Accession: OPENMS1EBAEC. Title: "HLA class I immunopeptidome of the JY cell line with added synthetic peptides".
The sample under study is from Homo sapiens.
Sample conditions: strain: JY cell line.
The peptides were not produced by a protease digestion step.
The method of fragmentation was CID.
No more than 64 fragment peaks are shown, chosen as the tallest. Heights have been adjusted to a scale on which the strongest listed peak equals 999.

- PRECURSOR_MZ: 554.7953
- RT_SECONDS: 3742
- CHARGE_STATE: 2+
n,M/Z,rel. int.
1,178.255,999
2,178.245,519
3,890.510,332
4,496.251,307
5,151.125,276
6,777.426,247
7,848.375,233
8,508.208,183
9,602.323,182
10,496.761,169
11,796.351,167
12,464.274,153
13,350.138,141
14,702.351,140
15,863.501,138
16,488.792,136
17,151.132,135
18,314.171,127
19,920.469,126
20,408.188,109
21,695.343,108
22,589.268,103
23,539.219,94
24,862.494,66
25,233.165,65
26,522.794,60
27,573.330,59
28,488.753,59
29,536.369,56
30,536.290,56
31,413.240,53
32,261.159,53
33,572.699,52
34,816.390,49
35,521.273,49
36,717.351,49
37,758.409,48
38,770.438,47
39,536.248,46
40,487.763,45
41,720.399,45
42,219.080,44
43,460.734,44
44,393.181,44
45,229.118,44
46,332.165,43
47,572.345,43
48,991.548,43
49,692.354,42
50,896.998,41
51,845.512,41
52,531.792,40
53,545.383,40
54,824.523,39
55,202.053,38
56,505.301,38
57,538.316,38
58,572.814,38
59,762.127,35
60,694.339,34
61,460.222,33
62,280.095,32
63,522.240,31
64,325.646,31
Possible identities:
* AM[Oxidation]LGFRLDAV: 99%
Modified residues: oxidation on M2
Molecular formula: C49H81N13O14S
Calculated monoisotopic mass: 1107.5747 Da
Precursor error: +1.2 ppm
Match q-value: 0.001
Precursor neutral mass: 1107.576 Da
Fragment assignments: {"b2": 219.080, "b3": 332.165, "b8^2": 460.734, "b9^2": 496.251, "parent-CH4SO^2": 522.794, "b5": 536.248, "y5": 573.330, "b6": 692.354, "y6": 720.399, "y7": 777.426, "y8": 890.510, "b8": 920.469}